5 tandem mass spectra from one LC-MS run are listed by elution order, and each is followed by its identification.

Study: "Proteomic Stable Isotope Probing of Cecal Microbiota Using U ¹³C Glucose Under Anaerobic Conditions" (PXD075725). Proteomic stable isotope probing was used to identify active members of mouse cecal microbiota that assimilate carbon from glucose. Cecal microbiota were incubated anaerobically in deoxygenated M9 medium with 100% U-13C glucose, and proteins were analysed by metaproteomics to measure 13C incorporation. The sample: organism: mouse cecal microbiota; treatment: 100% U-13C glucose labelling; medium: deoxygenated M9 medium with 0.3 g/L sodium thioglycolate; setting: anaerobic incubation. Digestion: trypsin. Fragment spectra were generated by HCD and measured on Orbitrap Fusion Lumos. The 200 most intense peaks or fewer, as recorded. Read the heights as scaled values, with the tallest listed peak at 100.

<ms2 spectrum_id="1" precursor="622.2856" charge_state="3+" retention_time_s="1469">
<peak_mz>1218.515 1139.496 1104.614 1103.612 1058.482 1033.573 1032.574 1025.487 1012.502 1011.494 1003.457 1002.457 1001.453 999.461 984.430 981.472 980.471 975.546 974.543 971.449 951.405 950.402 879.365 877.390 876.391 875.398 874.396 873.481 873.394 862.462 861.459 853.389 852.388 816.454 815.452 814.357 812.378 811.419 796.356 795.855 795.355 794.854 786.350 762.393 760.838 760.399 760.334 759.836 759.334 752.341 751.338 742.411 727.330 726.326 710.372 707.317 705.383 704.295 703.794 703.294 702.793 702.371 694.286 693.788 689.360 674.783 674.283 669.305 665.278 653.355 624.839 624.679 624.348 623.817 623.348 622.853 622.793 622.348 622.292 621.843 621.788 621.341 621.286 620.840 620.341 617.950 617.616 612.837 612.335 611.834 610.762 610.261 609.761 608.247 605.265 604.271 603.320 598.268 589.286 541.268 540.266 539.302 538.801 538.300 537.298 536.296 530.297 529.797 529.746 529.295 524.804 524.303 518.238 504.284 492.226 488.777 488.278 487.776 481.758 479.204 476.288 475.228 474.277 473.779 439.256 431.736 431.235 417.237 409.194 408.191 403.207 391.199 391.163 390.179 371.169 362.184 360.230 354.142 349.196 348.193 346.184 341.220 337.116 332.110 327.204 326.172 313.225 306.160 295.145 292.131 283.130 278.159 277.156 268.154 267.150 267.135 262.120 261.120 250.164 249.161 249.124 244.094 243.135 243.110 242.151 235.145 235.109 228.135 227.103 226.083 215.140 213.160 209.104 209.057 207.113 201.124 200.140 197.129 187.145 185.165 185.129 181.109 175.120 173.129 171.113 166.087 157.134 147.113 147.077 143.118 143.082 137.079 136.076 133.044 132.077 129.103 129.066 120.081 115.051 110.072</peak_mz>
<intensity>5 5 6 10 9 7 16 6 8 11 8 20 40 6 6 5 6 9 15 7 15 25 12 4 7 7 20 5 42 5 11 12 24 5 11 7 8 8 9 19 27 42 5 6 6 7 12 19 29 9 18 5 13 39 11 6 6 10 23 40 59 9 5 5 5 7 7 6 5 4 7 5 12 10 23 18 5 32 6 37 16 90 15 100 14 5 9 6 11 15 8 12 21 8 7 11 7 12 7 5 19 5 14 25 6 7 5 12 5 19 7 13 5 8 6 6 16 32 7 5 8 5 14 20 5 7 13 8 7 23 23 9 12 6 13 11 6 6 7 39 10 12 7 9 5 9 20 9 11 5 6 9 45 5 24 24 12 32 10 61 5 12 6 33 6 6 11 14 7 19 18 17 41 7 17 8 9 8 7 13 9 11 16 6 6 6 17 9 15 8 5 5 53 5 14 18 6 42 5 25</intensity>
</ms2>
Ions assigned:
m/z 175.120: y1+ +R
m/z 346.184: y3+ +GN
m/z 403.207: y4+ +G
m/z 540.266: y5+ +H
m/z 653.355: y6+ +L
m/z 710.372: y7+ +G
m/z 811.419: y8+ +T
m/z 971.449: y9+ +C[+57.0215]
m/z 1058.482: y10+ +S
m/z 529.746: y10++
m/z 1218.515: y11+ +C[+57.0215]
m/z 609.761: y11++
m/z 674.283: y12++ +E
m/z 702.793: y13++ +G
m/z 759.334: y14++ +L
m/z 794.854: y15++ +A
m/z 876.391: y16++ +Y
m/z 277.156: b2+ +LY
m/z 348.193: b3+ +A
m/z 262.120: y5-NH3++
m/z 665.278: y12-H2O++
m/z 693.788: y13-H2O++
m/z 694.286: y13-NH3++
m/z 751.338: b14-H2O++
m/z 249.161: a2+
m/z 622.292: p+++
m/z 242.151: int ALG
m/z 110.072: H immonium
m/z 133.044: C(cam) immonium
m/z 136.076: Y immonium
m/z 137.079: Y immonium iso1
m/z 250.164: a2+ iso1
m/z 278.159: b2+ iso1
m/z 349.196: b3+ iso1
m/z 541.268: y5+ iso1
m/z 610.261: y11++ iso1
m/z 610.762: y11++ iso2
m/z 674.783: y12++ iso1
m/z 703.294: y13++ iso1
m/z 703.794: y13++ iso2
m/z 704.295: y13++ iso3
m/z 759.836: y14++ iso1
m/z 760.334: y14++ iso2
m/z 760.838: y14++ iso3
m/z 795.355: y15++ iso1
m/z 795.855: y15++ iso2
m/z 796.356: y15++ iso3
First choice: LYALGEC[+57.0215]SC[+57.0215]TGLHGGNR, 0.99
Backbone bonds with an ion: 15 of 16
Neutral mass: 1863.835 Da

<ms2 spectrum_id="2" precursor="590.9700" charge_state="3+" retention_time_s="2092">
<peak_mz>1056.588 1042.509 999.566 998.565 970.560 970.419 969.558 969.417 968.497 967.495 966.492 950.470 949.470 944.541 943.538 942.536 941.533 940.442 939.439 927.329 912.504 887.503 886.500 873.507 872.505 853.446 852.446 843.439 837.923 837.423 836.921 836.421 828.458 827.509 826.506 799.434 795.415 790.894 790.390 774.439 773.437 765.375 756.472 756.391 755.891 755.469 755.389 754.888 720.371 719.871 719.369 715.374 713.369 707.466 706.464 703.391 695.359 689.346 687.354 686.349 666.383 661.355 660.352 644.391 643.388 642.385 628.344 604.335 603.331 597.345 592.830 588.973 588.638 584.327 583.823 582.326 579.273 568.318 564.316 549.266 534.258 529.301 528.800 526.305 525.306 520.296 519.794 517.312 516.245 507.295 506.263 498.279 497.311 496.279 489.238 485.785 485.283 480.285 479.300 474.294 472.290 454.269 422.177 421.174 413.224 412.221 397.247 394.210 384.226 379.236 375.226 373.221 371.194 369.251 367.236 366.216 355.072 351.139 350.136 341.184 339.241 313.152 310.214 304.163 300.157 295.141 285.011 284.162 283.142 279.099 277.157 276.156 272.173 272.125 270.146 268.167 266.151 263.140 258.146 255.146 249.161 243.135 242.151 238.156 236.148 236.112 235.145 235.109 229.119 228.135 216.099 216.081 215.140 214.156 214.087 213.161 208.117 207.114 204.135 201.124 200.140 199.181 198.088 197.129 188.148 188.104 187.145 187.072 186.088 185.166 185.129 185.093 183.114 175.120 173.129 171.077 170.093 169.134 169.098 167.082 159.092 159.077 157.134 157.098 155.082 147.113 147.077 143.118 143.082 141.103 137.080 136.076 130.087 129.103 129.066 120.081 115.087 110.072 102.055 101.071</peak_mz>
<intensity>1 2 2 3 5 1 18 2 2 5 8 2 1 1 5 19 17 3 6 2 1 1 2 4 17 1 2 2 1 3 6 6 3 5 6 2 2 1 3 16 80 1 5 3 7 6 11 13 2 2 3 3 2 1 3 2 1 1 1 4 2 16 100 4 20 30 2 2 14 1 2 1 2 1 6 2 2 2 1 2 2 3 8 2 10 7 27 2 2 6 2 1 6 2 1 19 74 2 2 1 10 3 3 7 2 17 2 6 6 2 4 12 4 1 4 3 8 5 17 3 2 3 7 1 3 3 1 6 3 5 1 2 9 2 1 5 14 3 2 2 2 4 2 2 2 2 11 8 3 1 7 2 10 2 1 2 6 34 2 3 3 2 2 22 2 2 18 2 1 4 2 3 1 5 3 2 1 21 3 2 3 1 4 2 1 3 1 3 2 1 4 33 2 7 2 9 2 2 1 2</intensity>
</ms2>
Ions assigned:
m/z 175.120: y1+ +R
m/z 628.344: y6+
m/z 715.374: y7+ +S
m/z 828.458: y8+ +L
m/z 941.533: y9+ +I
m/z 998.565: y10+ +G
m/z 568.318: y11++ +H
m/z 719.369: y14++ +AC[+57.0215]A
m/z 754.888: y15++ +A
m/z 836.421: y16++ +Y
m/z 263.140: b2+ +VY
m/z 235.145: a2+
m/z 110.072: H immonium
m/z 136.076: Y immonium
m/z 137.080: Y immonium iso1
m/z 236.148: a2+ iso1
m/z 719.871: y14++ iso1
m/z 720.371: y14++ iso2
m/z 755.389: y15++ iso1
m/z 755.891: y15++ iso2
m/z 756.391: y15++ iso3
m/z 836.921: y16++ iso1
m/z 837.423: y16++ iso2
m/z 837.923: y16++ iso3
m/z 942.536: y9+ iso1
m/z 943.538: y9+ iso2
m/z 944.541: y9+ iso3
m/z 999.566: y10+ iso1
First choice: VYAAC[+57.0215]AHGILSGPAIDR, 0.90
Backbone bonds with an ion: 10 of 16
Neutral mass: 1769.888 Da

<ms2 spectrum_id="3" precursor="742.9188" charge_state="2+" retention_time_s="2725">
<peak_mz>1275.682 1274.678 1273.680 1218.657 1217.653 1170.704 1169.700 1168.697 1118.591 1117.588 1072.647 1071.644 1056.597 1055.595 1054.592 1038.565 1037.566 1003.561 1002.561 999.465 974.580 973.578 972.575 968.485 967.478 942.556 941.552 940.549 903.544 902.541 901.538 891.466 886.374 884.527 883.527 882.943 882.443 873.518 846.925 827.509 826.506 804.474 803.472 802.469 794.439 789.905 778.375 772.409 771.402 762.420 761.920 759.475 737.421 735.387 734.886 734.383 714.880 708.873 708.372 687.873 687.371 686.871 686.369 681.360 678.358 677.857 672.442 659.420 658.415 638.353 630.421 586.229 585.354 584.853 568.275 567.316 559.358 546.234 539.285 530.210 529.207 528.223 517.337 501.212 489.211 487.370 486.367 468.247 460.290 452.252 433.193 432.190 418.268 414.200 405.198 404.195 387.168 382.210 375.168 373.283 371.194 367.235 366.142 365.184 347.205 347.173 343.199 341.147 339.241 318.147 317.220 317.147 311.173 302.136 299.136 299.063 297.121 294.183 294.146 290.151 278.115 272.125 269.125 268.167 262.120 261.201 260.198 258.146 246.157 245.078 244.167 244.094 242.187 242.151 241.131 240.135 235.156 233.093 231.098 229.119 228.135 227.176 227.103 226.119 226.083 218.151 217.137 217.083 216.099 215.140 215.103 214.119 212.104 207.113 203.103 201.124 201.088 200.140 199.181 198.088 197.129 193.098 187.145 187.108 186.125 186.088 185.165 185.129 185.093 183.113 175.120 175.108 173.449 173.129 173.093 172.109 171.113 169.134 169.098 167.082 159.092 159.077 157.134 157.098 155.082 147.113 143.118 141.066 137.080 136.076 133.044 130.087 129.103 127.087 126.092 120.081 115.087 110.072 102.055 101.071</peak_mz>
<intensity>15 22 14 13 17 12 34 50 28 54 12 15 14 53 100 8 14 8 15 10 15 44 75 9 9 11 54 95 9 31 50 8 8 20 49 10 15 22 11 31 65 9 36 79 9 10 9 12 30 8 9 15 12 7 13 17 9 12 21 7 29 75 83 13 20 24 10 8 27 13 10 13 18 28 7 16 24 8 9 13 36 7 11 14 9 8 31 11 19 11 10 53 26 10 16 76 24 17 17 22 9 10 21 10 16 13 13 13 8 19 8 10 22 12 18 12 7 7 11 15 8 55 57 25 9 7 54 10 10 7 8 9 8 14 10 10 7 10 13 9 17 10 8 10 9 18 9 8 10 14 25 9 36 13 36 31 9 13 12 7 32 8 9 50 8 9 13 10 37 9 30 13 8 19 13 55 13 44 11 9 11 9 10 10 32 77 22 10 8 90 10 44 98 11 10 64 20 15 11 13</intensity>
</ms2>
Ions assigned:
m/z 147.113: y1+ +K
m/z 218.151: y2+ +A
m/z 317.220: y3+ +V
m/z 418.268: y4+ +T
m/z 517.337: y5+ +V
m/z 630.421: y6+ +I
m/z 802.469: y8+ +GD
m/z 901.538: y9+ +V
m/z 972.575: y10+ +A
m/z 1071.644: y11+ +V
m/z 1168.697: y12+ +P
m/z 584.853: y12++
m/z 203.103: b2+ +TT
m/z 317.147: b3+ +N
m/z 414.200: b4+ +P
m/z 129.103: y1-H2O+
m/z 130.087: y1-NH3+
m/z 200.140: y2-H2O+
m/z 201.124: y2-NH3+
m/z 883.527: y9-H2O+
m/z 185.093: b2-H2O+
m/z 299.136: b3-H2O+
m/z 175.108: a2+
m/z 228.135: int AVG
m/z 268.167: int PVA
m/z 272.125: int VGD
m/z 311.173: int NPV
m/z 367.235: int PVAV
m/z 382.210: int NPVA
m/z 539.285: int PVAVGD
m/z 585.354: y12++ iso1
m/z 803.472: y8+ iso1
m/z 804.474: y8+ iso2
m/z 884.527: y9-H2O+ iso1
m/z 902.541: y9+ iso1
m/z 903.544: y9+ iso2
m/z 973.578: y10+ iso1
m/z 974.580: y10+ iso2
m/z 1072.647: y11+ iso1
m/z 1169.700: y12+ iso1
m/z 1170.704: y12+ iso2
First choice: TTNPVAVGDIVTVAK, 0.99
Backbone bonds with an ion: 12 of 14
Neutral mass: 1483.823 Da
Looks chimeric with: GGPGYNGGPAGDLLLK [z=2] - b3+ 212.104, y2+ 260.198, b4+ 269.125, y3+ 373.283, b5+ 432.190, y4+ 486.367, b6+ 546.234, y6+ 658.415, y8+ 826.506, y10+ 940.549, y11+ 1054.592, y12+ 1217.653, y13+ 1274.678

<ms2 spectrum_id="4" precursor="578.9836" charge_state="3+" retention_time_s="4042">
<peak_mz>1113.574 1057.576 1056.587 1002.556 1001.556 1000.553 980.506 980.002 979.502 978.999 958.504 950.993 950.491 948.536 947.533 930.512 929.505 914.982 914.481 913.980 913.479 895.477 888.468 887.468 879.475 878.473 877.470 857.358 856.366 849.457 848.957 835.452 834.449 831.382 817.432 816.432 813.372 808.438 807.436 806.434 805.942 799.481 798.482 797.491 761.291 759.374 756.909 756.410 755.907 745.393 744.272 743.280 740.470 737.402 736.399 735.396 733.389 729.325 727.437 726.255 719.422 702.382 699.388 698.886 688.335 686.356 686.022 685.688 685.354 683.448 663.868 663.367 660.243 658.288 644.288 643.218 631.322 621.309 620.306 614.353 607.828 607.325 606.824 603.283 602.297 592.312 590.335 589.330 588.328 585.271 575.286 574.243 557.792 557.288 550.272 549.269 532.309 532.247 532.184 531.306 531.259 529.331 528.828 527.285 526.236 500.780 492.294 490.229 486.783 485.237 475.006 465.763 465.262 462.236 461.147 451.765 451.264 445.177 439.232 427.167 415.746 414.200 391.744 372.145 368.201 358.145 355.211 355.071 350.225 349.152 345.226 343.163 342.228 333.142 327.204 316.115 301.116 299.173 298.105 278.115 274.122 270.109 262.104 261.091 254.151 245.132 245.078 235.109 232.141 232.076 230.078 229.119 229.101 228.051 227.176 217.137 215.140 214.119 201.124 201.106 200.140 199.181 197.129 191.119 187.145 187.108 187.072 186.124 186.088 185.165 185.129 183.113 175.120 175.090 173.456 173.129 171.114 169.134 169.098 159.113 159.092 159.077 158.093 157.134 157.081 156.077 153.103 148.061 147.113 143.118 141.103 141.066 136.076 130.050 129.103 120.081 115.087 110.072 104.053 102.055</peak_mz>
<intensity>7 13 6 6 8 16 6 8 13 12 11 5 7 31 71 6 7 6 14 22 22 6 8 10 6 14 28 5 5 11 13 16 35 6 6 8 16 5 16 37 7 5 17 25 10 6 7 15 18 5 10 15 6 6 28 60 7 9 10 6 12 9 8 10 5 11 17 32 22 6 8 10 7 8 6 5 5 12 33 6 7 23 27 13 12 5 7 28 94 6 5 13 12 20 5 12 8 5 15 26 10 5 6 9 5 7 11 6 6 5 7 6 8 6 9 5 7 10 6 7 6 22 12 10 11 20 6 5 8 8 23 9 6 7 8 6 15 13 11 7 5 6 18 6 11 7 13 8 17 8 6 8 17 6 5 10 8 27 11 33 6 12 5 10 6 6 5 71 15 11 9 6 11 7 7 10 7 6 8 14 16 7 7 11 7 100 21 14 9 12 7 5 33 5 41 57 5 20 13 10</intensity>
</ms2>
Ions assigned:
m/z 175.120: y1+ +R
m/z 232.141: y2+ +G
m/z 345.226: y3+ +L
m/z 531.306: y4+ +W
m/z 588.328: y5+ +G
m/z 735.396: y6+ +F
m/z 368.201: y6++
m/z 806.434: y7+ +A
m/z 877.470: y8+ +A
m/z 614.353: b5+
m/z 727.437: b6+ +I
m/z 465.262: b8++ +MA
m/z 1000.553: b9+ +A
m/z 500.780: b9++
m/z 158.093: y1-NH3+
m/z 274.122: int MAA
m/z 102.055: E immonium
m/z 104.053: M immonium
m/z 120.081: F immonium
m/z 159.092: W immonium
m/z 465.763: b8++ iso1
m/z 532.309: y4+ iso1
m/z 589.330: y5+ iso1
m/z 590.335: y5+ iso2
m/z 736.399: y6+ iso1
m/z 737.402: y6+ iso2
m/z 807.436: y7+ iso1
m/z 808.438: y7+ iso2
m/z 878.473: y8+ iso1
m/z 879.475: y8+ iso2
m/z 1001.556: b9+ iso1
m/z 1002.556: b9+ iso2
First choice: LKKDEIMAAFGWLGR, 0.99
Backbone bonds with an ion: 10 of 14
Neutral mass: 1733.929 Da

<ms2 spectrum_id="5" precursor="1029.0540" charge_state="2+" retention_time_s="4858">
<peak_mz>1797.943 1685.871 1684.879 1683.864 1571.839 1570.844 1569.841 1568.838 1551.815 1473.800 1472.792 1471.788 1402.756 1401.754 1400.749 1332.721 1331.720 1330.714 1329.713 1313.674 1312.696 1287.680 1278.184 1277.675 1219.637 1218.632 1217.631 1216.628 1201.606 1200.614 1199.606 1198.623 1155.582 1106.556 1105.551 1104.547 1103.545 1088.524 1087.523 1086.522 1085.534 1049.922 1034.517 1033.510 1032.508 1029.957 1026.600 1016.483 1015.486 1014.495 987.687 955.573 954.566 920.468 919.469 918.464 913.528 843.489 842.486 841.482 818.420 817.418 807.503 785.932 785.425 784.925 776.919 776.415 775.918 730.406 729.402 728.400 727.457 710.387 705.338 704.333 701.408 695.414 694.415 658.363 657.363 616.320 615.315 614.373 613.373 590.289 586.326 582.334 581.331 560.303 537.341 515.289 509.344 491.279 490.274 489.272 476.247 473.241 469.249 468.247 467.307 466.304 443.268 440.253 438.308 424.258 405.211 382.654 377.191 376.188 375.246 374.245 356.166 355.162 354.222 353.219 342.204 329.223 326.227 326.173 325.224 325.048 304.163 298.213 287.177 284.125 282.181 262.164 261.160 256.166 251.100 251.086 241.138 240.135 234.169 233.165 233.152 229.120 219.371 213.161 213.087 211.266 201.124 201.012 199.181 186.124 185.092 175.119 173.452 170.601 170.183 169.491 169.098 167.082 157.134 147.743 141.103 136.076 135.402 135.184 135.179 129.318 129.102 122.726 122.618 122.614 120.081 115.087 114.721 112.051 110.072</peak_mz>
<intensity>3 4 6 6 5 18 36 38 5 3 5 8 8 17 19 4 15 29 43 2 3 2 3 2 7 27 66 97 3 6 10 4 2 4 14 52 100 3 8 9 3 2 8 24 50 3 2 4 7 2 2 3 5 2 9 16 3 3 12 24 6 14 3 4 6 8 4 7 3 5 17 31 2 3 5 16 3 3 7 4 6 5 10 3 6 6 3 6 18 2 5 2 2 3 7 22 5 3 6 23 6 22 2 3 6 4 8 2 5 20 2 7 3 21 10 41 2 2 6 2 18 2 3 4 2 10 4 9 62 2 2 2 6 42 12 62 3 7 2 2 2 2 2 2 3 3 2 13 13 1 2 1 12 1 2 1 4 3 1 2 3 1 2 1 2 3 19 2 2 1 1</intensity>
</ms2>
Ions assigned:
m/z 175.119: y1+ +R
m/z 304.163: y2+ +E
m/z 405.211: y3+ +T
m/z 476.247: y4+ +A
m/z 590.289: y5+ +N
m/z 704.333: y6+ +N
m/z 817.418: y7+ +L
m/z 918.464: y8+ +T
m/z 1032.508: y9+ +N
m/z 1103.545: y10+ +A
m/z 1216.628: y11+ +I
m/z 1329.713: y12+ +I
m/z 1400.749: y13+ +A
m/z 1471.788: y14+ +A
m/z 1568.838: y15+ +P
m/z 784.925: y15++
m/z 1683.864: y16+ +D
m/z 261.160: b2+ +LF
m/z 374.245: b3+ +L
m/z 489.272: b4+ +D
m/z 586.326: b5+ +P
m/z 657.363: b6+ +A
m/z 728.400: b7+ +A
m/z 841.482: b8+ +I
m/z 954.566: b9+ +I
m/z 1014.495: y9-H2O+
m/z 1015.486: y9-NH3+
m/z 1085.534: y10-H2O+
m/z 1086.522: y10-NH3+
m/z 1198.623: y11-H2O+
m/z 1199.606: y11-NH3+
m/z 1312.696: y12-NH3+
m/z 1551.815: y15-NH3+
m/z 775.918: y15-H2O++
m/z 776.415: y15-NH3++
m/z 710.387: b7-H2O+
m/z 233.165: a2+
m/z 141.103: int PA-CO
m/z 169.098: int PA
m/z 185.092: int DP-CO
m/z 201.124: int LD-CO
m/z 213.087: int DP
m/z 229.120: int LD
m/z 240.135: int PAA
m/z 256.166: int AAI
m/z 284.125: int DPA
m/z 298.213: int AII
m/z 326.173: int LDP
m/z 353.219: int PAAI
m/z 355.162: int DPAA
m/z 376.188: int FLD
m/z 466.304: int PAAII
m/z 473.241: int FLDP
m/z 537.341: int PAAIIA
m/z 120.081: F immonium
m/z 234.169: a2+ iso1
m/z 241.138: int PAA iso1
m/z 262.164: b2+ iso1
m/z 354.222: int PAAI iso1
m/z 356.166: int DPAA iso1
m/z 375.246: b3+ iso1
m/z 377.191: int FLD iso1
m/z 467.307: int PAAII iso1
m/z 490.274: b4+ iso1
m/z 491.279: b4+ iso2
m/z 658.363: b6+ iso1
m/z 705.338: y6+ iso1
m/z 729.402: b7+ iso1
m/z 730.406: b7+ iso2
m/z 776.919: y15-NH3++ iso1
m/z 785.425: y15++ iso1
m/z 785.932: y15++ iso2
m/z 818.420: y7+ iso1
m/z 842.486: b8+ iso1
m/z 843.489: b8+ iso2
m/z 919.469: y8+ iso1
m/z 920.468: y8+ iso2
m/z 955.573: b9+ iso1
m/z 1016.483: y9-NH3+ iso1
m/z 1033.510: y9+ iso1
m/z 1034.517: y9+ iso2
m/z 1087.523: y10-NH3+ iso1
m/z 1088.524: y10-NH3+ iso2
m/z 1104.547: y10+ iso1
m/z 1105.551: y10+ iso2
m/z 1106.556: y10+ iso3
m/z 1200.614: y11-NH3+ iso1
m/z 1217.631: y11+ iso1
m/z 1218.632: y11+ iso2
m/z 1219.637: y11+ iso3
m/z 1330.714: y12+ iso1
m/z 1331.720: y12+ iso2
m/z 1332.721: y12+ iso3
m/z 1401.754: y13+ iso1
m/z 1402.756: y13+ iso2
m/z 1472.792: y14+ iso1
m/z 1473.800: y14+ iso2
m/z 1569.841: y15+ iso1
m/z 1570.844: y15+ iso2
m/z 1571.839: y15+ iso3
m/z 1684.879: y16+ iso1
m/z 1685.871: y16+ iso2
First choice: LFLDPAAIIANTLNNATER, 0.99
Backbone bonds with an ion: 17 of 18
Neutral mass: 2056.093 Da